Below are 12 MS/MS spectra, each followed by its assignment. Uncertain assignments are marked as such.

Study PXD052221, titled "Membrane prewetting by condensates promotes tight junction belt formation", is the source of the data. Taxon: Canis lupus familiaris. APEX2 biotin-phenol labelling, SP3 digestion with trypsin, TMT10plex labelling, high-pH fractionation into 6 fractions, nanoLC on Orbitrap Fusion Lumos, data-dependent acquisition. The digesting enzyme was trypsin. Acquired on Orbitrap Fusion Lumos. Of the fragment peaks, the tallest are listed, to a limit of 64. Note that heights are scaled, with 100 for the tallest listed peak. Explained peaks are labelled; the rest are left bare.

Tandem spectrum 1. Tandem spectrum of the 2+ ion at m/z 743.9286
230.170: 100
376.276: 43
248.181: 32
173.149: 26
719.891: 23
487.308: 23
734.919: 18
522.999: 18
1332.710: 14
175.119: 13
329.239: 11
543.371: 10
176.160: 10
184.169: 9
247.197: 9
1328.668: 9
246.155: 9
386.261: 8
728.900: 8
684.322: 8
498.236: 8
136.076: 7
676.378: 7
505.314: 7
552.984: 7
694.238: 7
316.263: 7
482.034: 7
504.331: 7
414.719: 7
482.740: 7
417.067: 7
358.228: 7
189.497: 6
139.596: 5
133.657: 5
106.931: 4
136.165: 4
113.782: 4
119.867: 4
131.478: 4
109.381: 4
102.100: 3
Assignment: not identified

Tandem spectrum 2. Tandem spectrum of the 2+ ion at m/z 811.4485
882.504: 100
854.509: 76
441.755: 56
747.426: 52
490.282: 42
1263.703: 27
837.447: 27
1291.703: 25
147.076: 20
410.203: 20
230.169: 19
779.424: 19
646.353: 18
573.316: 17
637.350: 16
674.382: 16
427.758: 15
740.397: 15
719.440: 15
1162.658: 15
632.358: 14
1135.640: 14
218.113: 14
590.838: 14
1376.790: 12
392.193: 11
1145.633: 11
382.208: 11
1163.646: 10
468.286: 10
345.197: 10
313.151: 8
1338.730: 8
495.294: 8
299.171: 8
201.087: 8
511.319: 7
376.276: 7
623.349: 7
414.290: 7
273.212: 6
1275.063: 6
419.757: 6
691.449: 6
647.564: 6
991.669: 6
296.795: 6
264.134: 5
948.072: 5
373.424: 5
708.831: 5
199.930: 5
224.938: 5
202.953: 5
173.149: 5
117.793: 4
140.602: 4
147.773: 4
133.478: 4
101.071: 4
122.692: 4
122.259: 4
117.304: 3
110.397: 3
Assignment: no reliable match

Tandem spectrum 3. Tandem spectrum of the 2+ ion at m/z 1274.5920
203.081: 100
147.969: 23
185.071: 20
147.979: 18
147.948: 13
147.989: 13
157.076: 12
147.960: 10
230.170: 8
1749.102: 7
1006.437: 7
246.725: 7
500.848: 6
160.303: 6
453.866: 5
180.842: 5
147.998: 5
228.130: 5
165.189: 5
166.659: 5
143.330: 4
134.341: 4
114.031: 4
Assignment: no reliable match

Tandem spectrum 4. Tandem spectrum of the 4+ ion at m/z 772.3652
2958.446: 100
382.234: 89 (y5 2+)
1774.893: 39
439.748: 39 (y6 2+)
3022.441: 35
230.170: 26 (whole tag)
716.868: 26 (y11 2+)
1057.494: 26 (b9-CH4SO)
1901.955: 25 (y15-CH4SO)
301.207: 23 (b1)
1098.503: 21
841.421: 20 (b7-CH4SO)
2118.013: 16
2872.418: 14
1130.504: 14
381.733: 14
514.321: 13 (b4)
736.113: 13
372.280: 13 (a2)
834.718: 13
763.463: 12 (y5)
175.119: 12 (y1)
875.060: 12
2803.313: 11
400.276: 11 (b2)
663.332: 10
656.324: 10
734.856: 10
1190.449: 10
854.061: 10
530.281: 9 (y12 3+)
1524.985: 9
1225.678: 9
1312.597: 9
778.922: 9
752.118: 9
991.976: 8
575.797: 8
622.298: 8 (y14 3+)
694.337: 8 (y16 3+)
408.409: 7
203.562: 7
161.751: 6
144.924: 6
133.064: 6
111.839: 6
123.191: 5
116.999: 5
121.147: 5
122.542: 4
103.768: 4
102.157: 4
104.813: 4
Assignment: [TMT6plex]-AVGGM[Oxidation]EDTDTM[Oxidation]ERPENVDDSGSK[TMT6plex]R
Probability: 90%
Runners-up: n/a
Residues whose order the peaks leave open: M5-T8, D9-T10, M11-E12, P14-D18, S20-K23

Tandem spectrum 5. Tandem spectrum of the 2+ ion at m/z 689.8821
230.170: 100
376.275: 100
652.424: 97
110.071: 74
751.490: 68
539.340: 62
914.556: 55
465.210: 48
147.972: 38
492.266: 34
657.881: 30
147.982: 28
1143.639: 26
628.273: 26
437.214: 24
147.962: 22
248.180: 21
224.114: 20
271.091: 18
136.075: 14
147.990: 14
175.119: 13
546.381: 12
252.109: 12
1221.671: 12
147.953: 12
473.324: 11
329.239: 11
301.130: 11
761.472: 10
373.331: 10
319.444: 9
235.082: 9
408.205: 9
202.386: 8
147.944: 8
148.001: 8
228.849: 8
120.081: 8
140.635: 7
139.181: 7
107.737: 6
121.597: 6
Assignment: none found

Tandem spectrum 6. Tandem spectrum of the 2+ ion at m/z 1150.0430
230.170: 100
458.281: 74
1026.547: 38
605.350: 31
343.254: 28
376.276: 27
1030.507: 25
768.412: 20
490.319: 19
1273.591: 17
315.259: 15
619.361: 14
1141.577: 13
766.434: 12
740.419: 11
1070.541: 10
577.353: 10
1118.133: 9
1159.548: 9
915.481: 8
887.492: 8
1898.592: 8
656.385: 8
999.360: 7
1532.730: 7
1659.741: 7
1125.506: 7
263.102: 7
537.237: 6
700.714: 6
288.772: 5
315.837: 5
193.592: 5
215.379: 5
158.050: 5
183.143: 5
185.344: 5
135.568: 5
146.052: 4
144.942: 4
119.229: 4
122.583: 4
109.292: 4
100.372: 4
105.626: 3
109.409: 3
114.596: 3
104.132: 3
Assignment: no peptide assigned

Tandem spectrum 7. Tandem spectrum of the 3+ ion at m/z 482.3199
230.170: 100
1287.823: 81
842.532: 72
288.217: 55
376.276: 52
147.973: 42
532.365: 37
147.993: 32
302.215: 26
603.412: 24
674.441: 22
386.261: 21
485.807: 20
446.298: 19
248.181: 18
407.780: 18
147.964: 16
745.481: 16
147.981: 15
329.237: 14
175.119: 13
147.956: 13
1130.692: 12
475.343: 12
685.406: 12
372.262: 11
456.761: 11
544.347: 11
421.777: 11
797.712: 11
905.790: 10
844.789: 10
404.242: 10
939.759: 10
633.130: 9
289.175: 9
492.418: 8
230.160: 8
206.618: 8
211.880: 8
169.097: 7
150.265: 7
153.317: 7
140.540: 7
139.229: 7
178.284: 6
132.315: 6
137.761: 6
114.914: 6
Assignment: no reliable match

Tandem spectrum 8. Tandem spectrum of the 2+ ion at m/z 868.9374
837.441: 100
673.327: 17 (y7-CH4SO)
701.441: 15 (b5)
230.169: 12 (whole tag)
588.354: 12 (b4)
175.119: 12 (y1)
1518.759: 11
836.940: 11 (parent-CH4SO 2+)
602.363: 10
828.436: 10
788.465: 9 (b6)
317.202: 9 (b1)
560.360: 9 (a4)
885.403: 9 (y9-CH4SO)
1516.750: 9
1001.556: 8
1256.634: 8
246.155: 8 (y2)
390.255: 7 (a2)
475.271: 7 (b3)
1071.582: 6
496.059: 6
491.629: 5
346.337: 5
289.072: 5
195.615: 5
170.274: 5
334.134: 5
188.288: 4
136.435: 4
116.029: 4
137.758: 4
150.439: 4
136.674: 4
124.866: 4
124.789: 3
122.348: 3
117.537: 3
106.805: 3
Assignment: [TMT6plex]-STGLLSPDGM[Oxidation]SAEAR
Probability: 95%
Runners-up: n/a
Residues whose order the peaks leave open: T2-G3, P7-E13

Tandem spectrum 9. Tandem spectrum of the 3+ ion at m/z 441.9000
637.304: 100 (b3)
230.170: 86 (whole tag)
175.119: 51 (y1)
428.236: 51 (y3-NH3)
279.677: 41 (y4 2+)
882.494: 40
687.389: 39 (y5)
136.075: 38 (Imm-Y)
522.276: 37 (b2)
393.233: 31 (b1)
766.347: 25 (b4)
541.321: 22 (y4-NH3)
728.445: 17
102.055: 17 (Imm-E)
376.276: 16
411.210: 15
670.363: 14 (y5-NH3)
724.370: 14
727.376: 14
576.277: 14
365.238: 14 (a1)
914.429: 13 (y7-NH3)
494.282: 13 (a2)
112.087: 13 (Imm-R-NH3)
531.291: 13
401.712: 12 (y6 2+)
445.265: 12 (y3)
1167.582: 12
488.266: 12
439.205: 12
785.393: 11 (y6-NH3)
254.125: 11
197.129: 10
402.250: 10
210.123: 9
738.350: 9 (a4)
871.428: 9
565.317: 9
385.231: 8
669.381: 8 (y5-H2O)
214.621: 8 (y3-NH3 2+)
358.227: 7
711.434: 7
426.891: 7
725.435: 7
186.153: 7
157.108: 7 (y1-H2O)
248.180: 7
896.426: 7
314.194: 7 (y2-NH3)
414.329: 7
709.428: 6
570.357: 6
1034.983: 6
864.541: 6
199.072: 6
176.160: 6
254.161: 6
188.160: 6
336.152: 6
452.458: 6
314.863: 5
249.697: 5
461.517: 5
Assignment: [TMT6plex]-YEDEINRR
Probability: 95%
Runners-up: n/a
Residues whose order the peaks leave open: N6-R7

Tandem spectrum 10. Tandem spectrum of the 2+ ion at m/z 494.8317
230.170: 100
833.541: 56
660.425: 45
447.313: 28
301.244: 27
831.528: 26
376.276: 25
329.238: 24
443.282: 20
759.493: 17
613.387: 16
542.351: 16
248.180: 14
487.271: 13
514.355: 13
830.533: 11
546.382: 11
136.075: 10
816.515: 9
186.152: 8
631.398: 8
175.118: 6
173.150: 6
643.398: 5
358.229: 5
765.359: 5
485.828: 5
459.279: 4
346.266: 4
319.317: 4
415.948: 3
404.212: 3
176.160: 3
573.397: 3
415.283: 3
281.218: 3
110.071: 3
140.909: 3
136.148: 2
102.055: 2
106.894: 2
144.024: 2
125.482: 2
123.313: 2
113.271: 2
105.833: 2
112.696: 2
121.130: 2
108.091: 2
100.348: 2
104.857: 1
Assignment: unassigned

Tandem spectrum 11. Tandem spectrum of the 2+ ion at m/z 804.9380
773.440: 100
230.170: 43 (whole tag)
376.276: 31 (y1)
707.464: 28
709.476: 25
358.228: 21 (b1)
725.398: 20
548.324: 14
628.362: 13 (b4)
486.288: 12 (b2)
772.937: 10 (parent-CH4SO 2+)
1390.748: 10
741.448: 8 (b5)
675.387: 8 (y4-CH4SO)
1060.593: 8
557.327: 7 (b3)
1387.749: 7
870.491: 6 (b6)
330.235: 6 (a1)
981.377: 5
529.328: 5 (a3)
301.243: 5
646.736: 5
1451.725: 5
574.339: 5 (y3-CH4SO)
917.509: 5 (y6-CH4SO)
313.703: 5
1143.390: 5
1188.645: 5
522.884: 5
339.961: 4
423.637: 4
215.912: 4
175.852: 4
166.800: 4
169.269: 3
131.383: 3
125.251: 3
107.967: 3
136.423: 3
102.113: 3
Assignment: [TMT6plex]-QQAALETM[Oxidation]DK[TMT6plex]
Probability: 95%
Runners-up: n/a
Residues whose order the peaks leave open: T7-D9

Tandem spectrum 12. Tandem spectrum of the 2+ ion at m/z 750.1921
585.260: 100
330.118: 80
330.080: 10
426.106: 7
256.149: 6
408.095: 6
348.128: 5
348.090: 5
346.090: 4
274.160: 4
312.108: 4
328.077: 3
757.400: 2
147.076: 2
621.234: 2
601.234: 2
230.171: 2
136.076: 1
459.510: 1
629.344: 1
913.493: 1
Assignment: not identified